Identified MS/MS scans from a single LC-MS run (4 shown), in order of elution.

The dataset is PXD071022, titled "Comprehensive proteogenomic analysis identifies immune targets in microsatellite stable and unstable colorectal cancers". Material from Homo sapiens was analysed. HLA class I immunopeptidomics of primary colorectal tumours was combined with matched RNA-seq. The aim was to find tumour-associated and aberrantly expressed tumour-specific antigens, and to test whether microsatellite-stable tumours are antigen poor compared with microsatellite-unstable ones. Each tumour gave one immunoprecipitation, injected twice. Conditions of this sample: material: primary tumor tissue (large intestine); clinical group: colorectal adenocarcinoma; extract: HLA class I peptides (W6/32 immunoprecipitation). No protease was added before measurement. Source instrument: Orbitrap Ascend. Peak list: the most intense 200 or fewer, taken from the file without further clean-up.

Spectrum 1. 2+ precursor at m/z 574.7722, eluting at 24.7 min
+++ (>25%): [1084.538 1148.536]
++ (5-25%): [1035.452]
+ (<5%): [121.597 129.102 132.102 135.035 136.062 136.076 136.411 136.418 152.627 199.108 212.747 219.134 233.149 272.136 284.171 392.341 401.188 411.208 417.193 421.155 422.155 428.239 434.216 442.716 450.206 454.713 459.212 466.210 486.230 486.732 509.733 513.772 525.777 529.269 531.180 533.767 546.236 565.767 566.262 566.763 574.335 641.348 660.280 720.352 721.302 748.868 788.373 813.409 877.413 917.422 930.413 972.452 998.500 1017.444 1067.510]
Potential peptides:
1) RDRPM(+15.99)EESL (confidence 90%)
Modifications: oxidation on M5; Protein's organism: Homo sapiens; Residues whose order the peaks leave open: R1-D2, P4-E6
Explained peaks: 132.10 -> y1 | 219.13 -> y2 | 272.14 -> b2 | 401.19 -> b6 2+ | 411.21 -> b3-NH3 | 428.24 -> b3 | 459.21 -> y4-H2O | 565.77 -> precursor-H2O 2+ | 566.26 -> precursor-NH3 2+ | 566.76 -> precursor-NH3 2+ isotope | 721.30 -> y6 | 813.41 -> y7-CH4SO | 877.41 -> y7 | 930.41 -> b7 | 1017.44 -> b8 | 1148.54 -> precursor
Looks chimeric with: REMENKETL/2 at m/z 575.28, with 233.15 -> y2 | 417.19 -> b3 | 546.24 -> b4 | 660.28 -> b5 | 788.37 -> b6

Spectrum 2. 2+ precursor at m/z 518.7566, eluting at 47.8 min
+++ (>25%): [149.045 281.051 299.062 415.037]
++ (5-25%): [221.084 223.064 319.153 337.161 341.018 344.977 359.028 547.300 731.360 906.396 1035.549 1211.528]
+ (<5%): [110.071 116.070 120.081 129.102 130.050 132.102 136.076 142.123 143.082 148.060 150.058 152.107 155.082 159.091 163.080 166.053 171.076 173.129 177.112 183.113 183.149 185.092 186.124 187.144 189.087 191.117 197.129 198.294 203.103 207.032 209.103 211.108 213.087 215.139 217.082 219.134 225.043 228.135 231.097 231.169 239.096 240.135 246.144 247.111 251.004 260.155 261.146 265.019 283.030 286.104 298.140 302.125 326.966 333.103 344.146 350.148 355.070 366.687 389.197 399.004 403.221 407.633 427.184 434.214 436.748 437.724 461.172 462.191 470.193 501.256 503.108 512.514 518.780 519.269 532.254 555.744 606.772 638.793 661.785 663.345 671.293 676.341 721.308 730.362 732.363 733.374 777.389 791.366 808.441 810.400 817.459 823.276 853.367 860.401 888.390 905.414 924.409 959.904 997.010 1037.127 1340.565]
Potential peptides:
1) HAQPLEDNL (confidence 90%)
Modifications: none; Protein's organism: Homo sapiens; Residues whose order the peaks leave open: H1-A2
Explained peaks: 110.07 -> H immonium | 132.10 -> y1 | 209.10 -> b2 | 228.14 -> y2-H2O | 246.14 -> y2 | 319.15 -> b3-H2O | 337.16 -> b3 | 344.15 -> y3-NH3 | 434.21 -> b4 | 547.30 -> b5 | 676.34 -> b6 | 791.37 -> b7 | 810.40 -> y7-H2O | 888.39 -> b8-NH3 | 905.41 -> b8

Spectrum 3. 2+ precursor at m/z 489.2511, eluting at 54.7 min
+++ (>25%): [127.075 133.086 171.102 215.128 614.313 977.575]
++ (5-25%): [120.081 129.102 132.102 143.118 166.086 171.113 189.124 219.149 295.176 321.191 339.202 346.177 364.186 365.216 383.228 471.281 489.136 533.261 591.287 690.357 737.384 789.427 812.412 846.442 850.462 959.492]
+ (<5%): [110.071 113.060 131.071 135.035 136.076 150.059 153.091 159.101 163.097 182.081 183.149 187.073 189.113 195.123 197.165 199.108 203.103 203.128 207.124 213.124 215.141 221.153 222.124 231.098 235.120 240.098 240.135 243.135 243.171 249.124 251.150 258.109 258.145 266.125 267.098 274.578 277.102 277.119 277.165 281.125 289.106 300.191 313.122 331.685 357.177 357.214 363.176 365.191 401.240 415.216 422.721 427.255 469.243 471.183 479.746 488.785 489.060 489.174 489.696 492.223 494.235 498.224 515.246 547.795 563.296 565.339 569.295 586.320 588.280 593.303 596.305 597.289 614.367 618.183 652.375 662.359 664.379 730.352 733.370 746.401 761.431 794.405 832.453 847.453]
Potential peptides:
1) KEQEVPTF (confidence 90%)
Modifications: none; Protein's organism: Homo sapiens; Residues whose order the peaks leave open: K1-E2, Q3-E4, P6-T7
Explained peaks: 120.08 -> F immonium | 166.09 -> y1 | 240.14 -> b2-H2O | 249.12 -> y2-H2O | 258.15 -> b2 | 346.18 -> y3-H2O | 364.19 -> y3 | 365.19 -> y3 isotope | 498.22 -> b4-NH3 | 515.25 -> b4 | 586.32 -> a5 | 596.31 -> b5-H2O | 597.29 -> b5-NH3 | 614.31 -> b5 | 794.41 -> b7-H2O | 812.41 -> b7
Looks chimeric with: VPHQEVVGL/2 at m/z 489.27, with 132.10 -> y1 | 189.12 -> y2 | 591.29 -> b5 | 690.36 -> b6 | 789.43 -> b7 | 846.44 -> b8

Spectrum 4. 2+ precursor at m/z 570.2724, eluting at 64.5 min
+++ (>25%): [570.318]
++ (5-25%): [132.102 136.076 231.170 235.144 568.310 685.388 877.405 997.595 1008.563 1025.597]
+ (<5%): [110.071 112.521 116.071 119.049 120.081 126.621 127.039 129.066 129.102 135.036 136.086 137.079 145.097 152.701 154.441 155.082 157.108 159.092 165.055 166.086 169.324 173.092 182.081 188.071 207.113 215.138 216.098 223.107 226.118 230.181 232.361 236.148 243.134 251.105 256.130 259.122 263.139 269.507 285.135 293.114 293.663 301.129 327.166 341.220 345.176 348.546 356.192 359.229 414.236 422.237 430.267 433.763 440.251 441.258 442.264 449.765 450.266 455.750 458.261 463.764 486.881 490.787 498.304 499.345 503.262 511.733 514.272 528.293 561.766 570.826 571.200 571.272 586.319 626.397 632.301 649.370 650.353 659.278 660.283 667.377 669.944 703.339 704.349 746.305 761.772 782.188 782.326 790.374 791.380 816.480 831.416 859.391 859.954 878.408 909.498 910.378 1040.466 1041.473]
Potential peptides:
1) VYSSAEFHSL (confidence 99%)
Modifications: none; Protein's organism: Homo sapiens; Residues whose order the peaks leave open: H8-S9
Explained peaks: 110.07 -> H immonium | 120.08 -> F immonium | 132.10 -> y1 | 136.08 -> Y immonium | 137.08 -> Y immonium isotope | 235.14 -> a2 | 236.15 -> a2 isotope | 263.14 -> b2 | 356.19 -> y3 | 503.26 -> y4 | 511.73 -> y9-H2O 2+ | 561.77 -> precursor-NH3 2+ | 632.30 -> y5 | 703.34 -> y6 | 704.35 -> y6 isotope | 790.37 -> y7 | 791.38 -> y7 isotope | 859.39 -> y8-H2O | 877.41 -> y8 | 878.41 -> y8 isotope | 1040.47 -> y9 | 1041.47 -> y9 isotope